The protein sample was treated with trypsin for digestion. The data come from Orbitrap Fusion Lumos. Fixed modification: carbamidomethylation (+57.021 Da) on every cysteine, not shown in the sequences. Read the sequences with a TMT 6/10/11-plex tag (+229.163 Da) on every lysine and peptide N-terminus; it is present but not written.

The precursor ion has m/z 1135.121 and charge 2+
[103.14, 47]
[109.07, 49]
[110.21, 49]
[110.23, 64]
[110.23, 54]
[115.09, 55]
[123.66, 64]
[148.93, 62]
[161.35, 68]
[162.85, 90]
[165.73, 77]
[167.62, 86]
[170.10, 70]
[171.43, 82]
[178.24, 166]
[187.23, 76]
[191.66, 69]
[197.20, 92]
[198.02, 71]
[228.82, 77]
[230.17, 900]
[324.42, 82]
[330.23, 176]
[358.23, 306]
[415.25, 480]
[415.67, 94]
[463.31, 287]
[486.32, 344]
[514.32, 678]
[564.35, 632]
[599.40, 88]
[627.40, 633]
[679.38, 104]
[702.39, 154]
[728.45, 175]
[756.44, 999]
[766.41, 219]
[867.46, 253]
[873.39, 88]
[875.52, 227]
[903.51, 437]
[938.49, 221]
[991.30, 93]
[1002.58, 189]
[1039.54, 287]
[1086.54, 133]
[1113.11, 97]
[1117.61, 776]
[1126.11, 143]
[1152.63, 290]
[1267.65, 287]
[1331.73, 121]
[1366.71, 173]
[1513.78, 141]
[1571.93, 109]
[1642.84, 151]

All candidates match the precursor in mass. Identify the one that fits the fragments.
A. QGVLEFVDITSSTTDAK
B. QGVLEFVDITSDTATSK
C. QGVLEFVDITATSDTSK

(C)
Matches (b and y ions) = 16 for A, 18 for B and 21 for C.

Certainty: 0.99
Peaks accounted for: {"b5": 756.44, "tag ion": 230.17, "b8": 1117.61, "b3": 514.32, "b4": 627.40, "y3": 564.35, "b2": 415.25, "b6": 903.51, "a3": 486.32, "b1": 358.23, "y9": 1152.63, "y2": 463.31, "y8": 1039.54, "y10": 1267.65, "y6": 867.46, "a6": 875.52, "y7": 938.49, "y5": 766.41, "b7": 1002.58, "a1": 330.23, "a5": 728.45, "y11": 1366.71, "y13": 1642.84, "precursor-H2O^2+": 1126.11, "y12": 1513.78, "b10": 1331.73, "y4": 679.38, "a4": 599.40}